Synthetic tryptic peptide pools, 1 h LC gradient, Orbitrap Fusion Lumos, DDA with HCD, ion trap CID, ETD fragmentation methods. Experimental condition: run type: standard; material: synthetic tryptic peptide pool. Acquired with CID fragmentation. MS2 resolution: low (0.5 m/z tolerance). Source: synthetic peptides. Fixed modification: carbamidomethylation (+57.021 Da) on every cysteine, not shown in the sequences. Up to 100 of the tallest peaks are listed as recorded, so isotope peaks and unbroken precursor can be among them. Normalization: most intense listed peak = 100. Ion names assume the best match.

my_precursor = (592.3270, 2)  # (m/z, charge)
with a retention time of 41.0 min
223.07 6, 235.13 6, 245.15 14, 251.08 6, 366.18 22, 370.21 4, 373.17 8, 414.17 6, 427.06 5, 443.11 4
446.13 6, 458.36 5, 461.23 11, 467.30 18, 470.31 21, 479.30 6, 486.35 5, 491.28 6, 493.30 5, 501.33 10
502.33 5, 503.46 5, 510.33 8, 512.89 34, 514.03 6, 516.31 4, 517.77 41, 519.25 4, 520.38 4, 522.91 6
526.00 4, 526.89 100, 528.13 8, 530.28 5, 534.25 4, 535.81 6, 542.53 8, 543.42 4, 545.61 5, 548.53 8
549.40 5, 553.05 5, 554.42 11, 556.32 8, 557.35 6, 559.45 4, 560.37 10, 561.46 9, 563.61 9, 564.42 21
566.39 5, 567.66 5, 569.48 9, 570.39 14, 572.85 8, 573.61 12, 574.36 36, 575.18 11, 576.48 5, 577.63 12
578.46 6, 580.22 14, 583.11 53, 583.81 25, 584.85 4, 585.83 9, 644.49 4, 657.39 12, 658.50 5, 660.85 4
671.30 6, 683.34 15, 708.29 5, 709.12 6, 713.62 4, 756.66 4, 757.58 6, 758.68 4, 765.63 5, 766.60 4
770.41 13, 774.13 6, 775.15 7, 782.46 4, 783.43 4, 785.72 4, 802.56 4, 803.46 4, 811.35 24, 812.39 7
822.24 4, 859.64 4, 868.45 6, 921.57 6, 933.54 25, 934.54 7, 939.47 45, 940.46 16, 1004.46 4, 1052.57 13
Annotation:
mz,ion
526.89,b10++
583.11,parent-H2O++
939.47,b9
517.77,b10-H2O++
933.54,y9
811.35,b7
470.31,b9++
467.30,y9++
940.46,b9 isotope
683.34,b5
245.15,y2
770.41,y8
1052.57,b10
657.39,y7
501.33,y6
373.17,y4
812.39,b7 isotope
934.54,y9 isotope
223.07,a2
414.17,b3
251.08,b2
868.45,b8
658.50,y7 isotope
783.43,a7
Ranked matches:
1) SYYLRGAGALL (99%)
Modified residues: none
Chemical formula: C55H86N14O15
Monoisotopic mass: 1182.6397 Da
Mass error: -0.2 ppm
Explained intensity: 45%
Termini: one end was not made by the enzyme
Order not shown by the fragments: S1-Y2, G6-A7